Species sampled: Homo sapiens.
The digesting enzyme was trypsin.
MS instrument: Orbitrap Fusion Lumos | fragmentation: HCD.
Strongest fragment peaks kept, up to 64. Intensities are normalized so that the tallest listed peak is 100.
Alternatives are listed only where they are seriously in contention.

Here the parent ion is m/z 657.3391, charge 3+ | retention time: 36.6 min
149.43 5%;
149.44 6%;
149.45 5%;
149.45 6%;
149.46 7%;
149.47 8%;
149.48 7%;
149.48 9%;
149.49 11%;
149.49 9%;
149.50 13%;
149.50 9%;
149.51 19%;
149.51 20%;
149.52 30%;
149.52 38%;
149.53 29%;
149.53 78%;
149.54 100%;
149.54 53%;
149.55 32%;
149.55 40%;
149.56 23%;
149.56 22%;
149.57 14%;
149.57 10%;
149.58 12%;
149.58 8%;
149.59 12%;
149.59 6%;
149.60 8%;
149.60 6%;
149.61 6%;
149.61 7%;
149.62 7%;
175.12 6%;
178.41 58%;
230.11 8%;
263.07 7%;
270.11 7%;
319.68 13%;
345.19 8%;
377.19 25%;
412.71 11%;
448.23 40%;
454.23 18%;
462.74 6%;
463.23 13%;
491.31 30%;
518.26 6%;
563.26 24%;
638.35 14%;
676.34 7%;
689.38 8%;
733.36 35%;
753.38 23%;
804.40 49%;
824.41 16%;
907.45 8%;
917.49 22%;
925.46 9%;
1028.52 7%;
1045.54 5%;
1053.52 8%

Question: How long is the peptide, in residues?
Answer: Its length is 15 residues.

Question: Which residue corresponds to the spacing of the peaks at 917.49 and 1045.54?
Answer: The difference is 128.05, which corresponds to glutamine (Q), residue mass 128.06.

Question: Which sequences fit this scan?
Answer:
  (tmtpro)-SVM(ox)DATQIAGLN(deam)C(cam)LR | 0.99

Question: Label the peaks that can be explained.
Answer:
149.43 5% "?";
149.44 6% "?";
149.45 5% "?";
149.45 6% "?";
149.46 7% "?";
149.47 8% "?";
149.48 7% "?";
149.48 9% "?";
149.49 11% "?";
149.49 9% "?";
149.50 13% "?";
149.50 9% "?";
149.51 19% "?";
149.51 20% "?";
149.52 30% "?";
149.52 38% "?";
149.53 29% "?";
149.53 78% "?";
149.54 100% "?";
149.54 53% "?";
149.55 32% "?";
149.55 40% "?";
149.56 23% "?";
149.56 22% "?";
149.57 14% "?";
149.57 10% "?";
149.58 12% "?";
149.58 8% "?";
149.59 12% "?";
149.59 6% "?";
149.60 8% "?";
149.60 6% "?";
149.61 6% "?";
149.61 7% "?";
149.62 7% "?";
175.12 6% "y(1)";
178.41 58% "?";
230.11 8% "?";
263.07 7% "?";
270.11 7% "?";
319.68 13% "?";
345.19 8% "?";
377.19 25% "?";
412.71 11% "?";
448.23 40% "y(3)";
454.23 18% "?";
462.74 6% "?";
463.23 13% "?";
491.31 30% "b(2)";
518.26 6% "?";
563.26 24% "y(4)";
638.35 14% "b(3)";
676.34 7% "y(5)";
689.38 8% "b(4)-CH4SO";
733.36 35% "y(6)";
753.38 23% "b(4)";
804.40 49% "y(7)";
824.41 16% "b(5)";
907.45 8% "b(6)-H2O";
917.49 22% "y(8)";
925.46 9% "b(6)";
1028.52 7% "y(9)-NH3";
1045.54 5% "y(9)";
1053.52 8% "b(7)"

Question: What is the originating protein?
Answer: Heat shock 70 kDa protein 4 (HSPA4, P34932), residues 155 to 169.

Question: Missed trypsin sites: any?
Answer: None.

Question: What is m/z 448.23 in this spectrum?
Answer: What appears at m/z 448.23 is y(3), namely the last 3 residues (CLR), charge 1+.